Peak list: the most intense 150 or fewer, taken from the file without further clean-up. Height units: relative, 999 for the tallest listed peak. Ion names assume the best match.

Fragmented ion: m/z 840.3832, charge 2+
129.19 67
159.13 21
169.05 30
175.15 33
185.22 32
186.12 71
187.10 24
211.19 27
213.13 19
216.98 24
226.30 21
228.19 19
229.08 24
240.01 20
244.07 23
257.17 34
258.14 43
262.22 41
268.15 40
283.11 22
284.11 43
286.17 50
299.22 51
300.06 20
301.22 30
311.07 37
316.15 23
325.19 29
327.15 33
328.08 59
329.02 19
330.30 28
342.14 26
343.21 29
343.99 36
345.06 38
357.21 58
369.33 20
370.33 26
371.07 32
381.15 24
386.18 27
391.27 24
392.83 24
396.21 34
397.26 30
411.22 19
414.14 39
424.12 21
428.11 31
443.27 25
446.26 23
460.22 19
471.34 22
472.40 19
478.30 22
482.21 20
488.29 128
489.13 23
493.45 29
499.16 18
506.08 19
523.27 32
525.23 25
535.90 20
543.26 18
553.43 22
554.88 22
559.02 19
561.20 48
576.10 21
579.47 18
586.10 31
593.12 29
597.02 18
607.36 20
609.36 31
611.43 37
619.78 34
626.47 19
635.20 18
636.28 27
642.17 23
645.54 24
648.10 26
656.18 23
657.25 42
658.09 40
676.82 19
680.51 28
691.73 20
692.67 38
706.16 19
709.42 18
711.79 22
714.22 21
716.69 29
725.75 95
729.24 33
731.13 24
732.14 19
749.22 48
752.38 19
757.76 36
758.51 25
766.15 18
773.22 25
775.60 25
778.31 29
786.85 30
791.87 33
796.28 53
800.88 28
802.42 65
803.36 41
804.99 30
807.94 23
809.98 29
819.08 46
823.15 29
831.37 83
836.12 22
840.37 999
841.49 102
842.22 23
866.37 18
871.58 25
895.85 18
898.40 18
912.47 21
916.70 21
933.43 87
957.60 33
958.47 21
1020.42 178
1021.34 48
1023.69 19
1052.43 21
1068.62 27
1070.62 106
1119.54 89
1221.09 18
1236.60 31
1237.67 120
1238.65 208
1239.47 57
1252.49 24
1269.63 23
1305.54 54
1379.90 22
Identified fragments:
- 1020.42: y10+
- 488.29: y4+
- 1119.54: y11+
- 933.43: y9+
- 831.37: prec-H2O++
- 802.42: y8+
- 357.21: b4-H2O+
- 1305.54: y13+
- 286.17: b3-H2O+
- 561.20: b6+
- 1021.34: y10+ isotope
- 262.22: y2+
- 803.36: y8+ isotope
- 414.14: b5-H2O+
- 175.15: y1+
- 391.27: y3+
- 216.98: b2+
- 642.17: b7-H2O+
- 489.13: y4+ isotope
- 543.26: b6-H2O+
Putative peptide: DTSAGEVSMGSGLPESR
ID confidence: 99%
PTMs: none
Chemical formula: C66H110N20O29S
Monoisotopic mass: 1678.7468 Da
Error: +3.0 ppm
Backbone bonds with an ion: 10 of 16
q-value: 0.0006

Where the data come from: The sample was sourced from Sus scrofa domesticus. The study asks which proteins in seminal plasma extracellular vesicles relate to sperm motility in boars. Eight Duroc boars were split into high and low sperm motility groups (four each), and vesicle proteomes were compared by label-free LC-MS/MS alongside whole-transcriptome sequencing. Sample details: strain: Duroc; material: seminal plasma extracellular vesicles; method: nano-LC C18, Orbitrap Fusion Lumos, positive mode, data-dependent acquisition. Peptides were produced with trypsin as the protease. Fragmentation | HCD. Fragments were measured at unit resolution, so match them within 0.5 m/z.